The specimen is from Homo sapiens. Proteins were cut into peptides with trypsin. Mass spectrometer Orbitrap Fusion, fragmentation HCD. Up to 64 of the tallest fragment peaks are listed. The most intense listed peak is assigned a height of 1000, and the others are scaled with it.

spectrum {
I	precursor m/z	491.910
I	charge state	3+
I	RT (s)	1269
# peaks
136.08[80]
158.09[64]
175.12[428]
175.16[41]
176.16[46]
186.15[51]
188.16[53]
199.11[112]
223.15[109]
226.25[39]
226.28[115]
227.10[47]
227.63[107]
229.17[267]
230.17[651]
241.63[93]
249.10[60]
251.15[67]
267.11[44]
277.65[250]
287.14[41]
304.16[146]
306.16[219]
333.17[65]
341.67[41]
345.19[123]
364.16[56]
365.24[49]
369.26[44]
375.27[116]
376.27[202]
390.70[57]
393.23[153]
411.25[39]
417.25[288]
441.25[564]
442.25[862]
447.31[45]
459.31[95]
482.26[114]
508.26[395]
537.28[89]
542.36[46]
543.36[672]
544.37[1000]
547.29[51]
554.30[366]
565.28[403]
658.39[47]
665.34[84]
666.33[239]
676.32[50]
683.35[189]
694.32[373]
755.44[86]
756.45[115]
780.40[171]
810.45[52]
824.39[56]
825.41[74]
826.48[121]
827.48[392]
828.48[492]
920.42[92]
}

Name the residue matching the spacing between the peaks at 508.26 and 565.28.
With a residue mass of 57.02, glycine (G) matches the gap of 57.02.

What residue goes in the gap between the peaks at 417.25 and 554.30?
Measured gap 137.05 versus residue mass 137.06: a match to histidine (H).

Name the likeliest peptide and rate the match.
1. [+229.1629]-YN[+0.9840]GEPEHIER: 99%

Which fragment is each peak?
  230.17 intact tag
  175.12 y1
  565.28 b3
  508.26 b2
  694.32 b4
  554.30 y4
  417.25 y3
  277.65 y4(2+)
  666.33 a4
  683.35 y5
  780.40 y6
  393.23 b1
  304.16 y2
  920.42 b6
  537.28 a3
  665.34 y5-H2O
  136.08 imm. Y
  333.17 y5-H2O(2+)
  158.09 y1-NH3
  390.70 y6(2+)
  364.16 int(PEH)
  365.24 a1
  287.14 y2-NH3